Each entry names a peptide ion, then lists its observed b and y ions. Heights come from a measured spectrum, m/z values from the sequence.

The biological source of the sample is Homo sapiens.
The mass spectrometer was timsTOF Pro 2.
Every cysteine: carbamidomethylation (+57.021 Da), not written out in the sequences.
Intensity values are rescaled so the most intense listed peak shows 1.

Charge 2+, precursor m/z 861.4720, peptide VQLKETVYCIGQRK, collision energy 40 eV
228.134   0.60 (b2)
303.214   0.71 (y2)
341.218   0.48 (b3)
469.313   1.00 (b4)
598.356   0.66 (b5)
761.409   0.76 (y6)
798.472   0.77 (b7)
924.472   0.52 (y7)
961.535   0.52 (b8)
1023.540   0.71 (y8)
1124.588   0.36 (y9)
1234.650   0.33 (b10)
1381.726   0.57 (y11)
1494.810   0.22 (y12)

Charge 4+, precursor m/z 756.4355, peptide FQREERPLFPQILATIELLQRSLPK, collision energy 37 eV
423.714   1.00 (b6++)
561.278   0.48 (b4)
598.872   0.92 (y10++)
714.873   0.08 (b11++)
728.441   0.52 (y6)
771.415   0.69 (b12++)
827.957   0.56 (b13++)
863.475   0.69 (b14++)
913.999   0.48 (b15++)
954.609   0.74 (y8)
1083.652   0.52 (y9)

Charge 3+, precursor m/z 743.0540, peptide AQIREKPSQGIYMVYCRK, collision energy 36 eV
313.187   0.65 (b3)
510.244   1.00 (y7++)
548.299   0.80 (b10++)
598.331   0.54 (b5)
604.841   0.91 (b11++)
626.308   0.40 (y4)
686.373   0.15 (b12++)
725.376   0.75 (y5)
726.426   0.46 (b6)
751.893   0.80 (b13++)
801.427   0.65 (b14++)
856.417   0.34 (y6)
910.510   0.55 (b8)
1014.530   0.55 (y16++)
1019.480   0.57 (y7)
1038.569   0.57 (b9)
1078.559   0.57 (y17++)
1132.564   0.60 (y8)
1189.586   0.49 (y9)

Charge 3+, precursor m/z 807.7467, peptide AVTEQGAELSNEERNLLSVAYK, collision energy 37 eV
272.160   0.71 (b3)
310.176   0.31 (y2)
381.213   0.22 (y3)
401.203   0.29 (b4)
454.266   0.04 (y8++)
480.282   0.24 (y4)
529.262   0.15 (b5)
532.317   0.28 (y9++)
567.314   0.32 (y5)
586.283   0.20 (b6)
596.838   0.02 (y10++)
657.320   0.19 (b7)
661.359   0.21 (y11++)
680.398   0.12 (y6)
718.381   0.41 (y12++)
757.858   0.19 (b14++)
761.897   0.47 (y13++)
786.363   0.14 (b8)
818.439   0.49 (y14++)
871.421   0.31 (b16++)
882.960   0.02 (y15++)
899.447   0.19 (b9)
907.525   0.26 (y8)
918.479   0.45 (y16++)
946.989   0.56 (y17++)
971.479   0.17 (b18++)
986.479   0.11 (b10)
1011.019   0.48 (y18++)
1075.540   0.47 (y19++)
1100.522   0.12 (b11)
1126.064   1.00 (y20++)
1175.598   0.22 (y21++)
1192.668   0.09 (y10)
1229.564   0.10 (b12)
1321.711   0.09 (y11)
1435.754   0.11 (y12)
1522.786   0.10 (y13)

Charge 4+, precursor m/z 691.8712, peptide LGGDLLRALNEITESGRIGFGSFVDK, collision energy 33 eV
343.161   1.00 (b4)
363.219   0.43 (b7++)
456.245   0.76 (b5)
512.301   0.47 (b10++)
569.329   0.57 (b6)
576.822   0.74 (b11++)
635.333   1.00 (y12++)
652.330   0.49 (y6)
699.854   0.93 (y13++)
750.378   0.91 (y14++)
796.468   0.31 (b8)
806.920   0.60 (y15++)
856.420   0.21 (y8)
871.441   0.70 (y16++)
909.552   0.73 (b9)
928.463   0.68 (y17++)
969.504   0.72 (y9)
1023.595   0.51 (b10)
1152.637   0.64 (b11)
1182.627   0.43 (y11)
1499.749   0.28 (y14)

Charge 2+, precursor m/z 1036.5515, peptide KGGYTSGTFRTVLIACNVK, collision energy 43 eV
520.255   0.97 (y4)
591.292   0.77 (y5)
704.376   1.00 (y6)
916.528   0.88 (y8)
1481.811   0.11 (b14)

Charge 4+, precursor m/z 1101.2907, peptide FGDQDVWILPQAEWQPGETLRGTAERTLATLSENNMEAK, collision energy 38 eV
563.210   0.82 (b5)
662.278   0.52 (b6)
922.393   0.98 (y8)
961.441   0.46 (b8)
1074.526   0.86 (b9)
1103.068   1.00 (y20++)

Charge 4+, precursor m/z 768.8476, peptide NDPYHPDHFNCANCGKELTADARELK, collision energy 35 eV
230.077   0.71 (b2)
308.692   0.84 (y5++)
452.248   1.00 (y8++)
488.699   0.26 (b8++)
490.193   0.54 (b4)
562.233   0.63 (b9++)
573.312   0.65 (y10++)
616.378   0.68 (y5)
619.255   0.59 (b10++)
627.252   0.68 (b5)
745.885   0.86 (y13++)
802.442   0.40 (y7)
802.907   0.58 (y14++)
839.332   0.44 (b7)
871.825   0.44 (b14++)
903.489   0.42 (y8)
975.462   0.19 (y17++)
976.391   0.43 (b8)
1016.573   0.38 (y9)
1085.447   0.38 (b18++)
1123.459   0.34 (b9)
1145.616   0.52 (y10)
1175.039   0.50 (y20++)
1229.003   0.50 (b21++)
1292.095   0.44 (y22++)

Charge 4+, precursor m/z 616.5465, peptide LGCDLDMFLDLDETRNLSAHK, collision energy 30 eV
446.170   0.28 (b4)
528.283   0.33 (y9++)
559.254   0.10 (b5)
585.797   0.41 (y10++)
642.339   0.49 (y11++)
674.281   0.50 (b6)
699.852   1.00 (y12++)
756.394   0.59 (y13++)
805.322   0.40 (b7)
829.928   0.37 (y14++)
952.390   0.58 (b8)
954.927   0.36 (b16++)
1180.501   0.17 (b10)